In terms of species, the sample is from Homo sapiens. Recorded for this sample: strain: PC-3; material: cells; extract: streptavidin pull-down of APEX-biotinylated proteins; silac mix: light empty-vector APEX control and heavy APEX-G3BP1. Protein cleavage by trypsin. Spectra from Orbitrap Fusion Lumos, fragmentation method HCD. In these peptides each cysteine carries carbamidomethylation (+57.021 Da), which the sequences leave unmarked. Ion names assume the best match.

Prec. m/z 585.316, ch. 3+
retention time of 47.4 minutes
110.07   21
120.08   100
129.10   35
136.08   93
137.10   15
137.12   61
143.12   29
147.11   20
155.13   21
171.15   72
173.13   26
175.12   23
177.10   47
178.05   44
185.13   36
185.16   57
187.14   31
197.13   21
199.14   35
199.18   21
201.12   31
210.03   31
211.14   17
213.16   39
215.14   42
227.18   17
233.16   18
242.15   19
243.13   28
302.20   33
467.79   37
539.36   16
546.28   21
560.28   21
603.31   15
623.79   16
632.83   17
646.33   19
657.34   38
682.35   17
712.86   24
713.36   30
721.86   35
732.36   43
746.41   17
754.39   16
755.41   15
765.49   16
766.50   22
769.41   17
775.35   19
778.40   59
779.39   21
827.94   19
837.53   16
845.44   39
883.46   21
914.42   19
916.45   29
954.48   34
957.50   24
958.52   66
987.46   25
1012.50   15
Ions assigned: 155.13 y1 +K(+8.01) | 302.20 y2 +F | 560.28 y4 +EE | 916.45 y7 +DQL | 657.34 y10 2+ +FNK(+8.01) | 721.86 y11 2+ +E | 778.40 y12 2+ +I | 827.94 y13 2+ +V | 199.14 b2 +VV | 137.12 y1-H2O | 712.86 y11-H2O 2+ | 769.41 y12-H2O 2+ | 171.15 a2 | 120.08 imm(F) | 713.36 y11-H2O 2+ isotope
Top candidate: VVIEFNK(+8.01)DQLEEFK(+8.01)
Estimated probability: 0.99
Alternatives: none in contention
Mods: a heavy SILAC label on K7 and a heavy SILAC label on K14
Chemical formula: C68[13C]12H124N14[15N]4O25
Explained intensity: 31%
Cleavages seen: 8 of 13
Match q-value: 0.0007
From protein: Myosin light chain 6B (MYL6B, P14649)
Protein positions: 57-70
Measured neutral mass: 1752.926 Da
Order taken from the database: F5-K7, D8-L10